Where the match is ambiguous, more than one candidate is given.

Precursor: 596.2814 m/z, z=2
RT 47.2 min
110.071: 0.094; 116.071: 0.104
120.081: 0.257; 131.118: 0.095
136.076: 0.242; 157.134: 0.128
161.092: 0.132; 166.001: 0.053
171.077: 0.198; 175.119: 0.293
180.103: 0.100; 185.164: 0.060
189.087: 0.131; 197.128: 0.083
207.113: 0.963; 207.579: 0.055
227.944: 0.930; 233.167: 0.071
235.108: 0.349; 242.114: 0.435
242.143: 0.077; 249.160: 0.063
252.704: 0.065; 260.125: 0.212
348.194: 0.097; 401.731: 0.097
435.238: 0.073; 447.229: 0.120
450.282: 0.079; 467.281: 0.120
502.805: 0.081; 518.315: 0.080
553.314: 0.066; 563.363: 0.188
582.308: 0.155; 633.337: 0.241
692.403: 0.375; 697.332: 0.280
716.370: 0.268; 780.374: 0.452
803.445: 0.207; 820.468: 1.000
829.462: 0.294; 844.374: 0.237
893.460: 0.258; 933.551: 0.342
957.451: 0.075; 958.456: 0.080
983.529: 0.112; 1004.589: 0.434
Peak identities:
- y1, 175.119
- y3, 435.238
- y4, 582.308
- y5, 697.332
- y6, 844.374
- y7, 957.451
- b2, 235.108
- b3, 348.194
- y5-64, 633.337
- y6-64, 780.374
- y7-64, 893.460
- a2, 207.113
- immonium F, 120.081
- y7 isotope, 958.456
ID: SFLM[+15.9949]DFM[+15.9949]LR
ID confidence: secure
Competing matches: nothing close
PTMs: oxidation on M4 and oxidation on M7; Formula: C53H82N12O15S2; Monoisotopic mass: 1190.5464 Da; Precursor mass error: +1.5 ppm; Explained intensity: 35%; Backbone bonds with an ion: 6 of 8; Precursor neutral mass: 1190.548 Da; Order not fixed by the main ion series: S1-F2, M7-L8

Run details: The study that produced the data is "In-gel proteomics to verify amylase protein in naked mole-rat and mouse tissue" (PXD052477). Species in the dataset: Mus musculus and Heterocephalus glaber. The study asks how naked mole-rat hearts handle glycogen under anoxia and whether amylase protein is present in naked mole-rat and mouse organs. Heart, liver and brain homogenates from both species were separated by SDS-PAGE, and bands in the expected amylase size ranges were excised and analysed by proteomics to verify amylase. Recorded for this sample: extract: in-gel tryptic digest. Digestion enzyme: trypsin. The mass spectrometer used was Orbitrap Exploris 480, with HCD as the fragmentation method.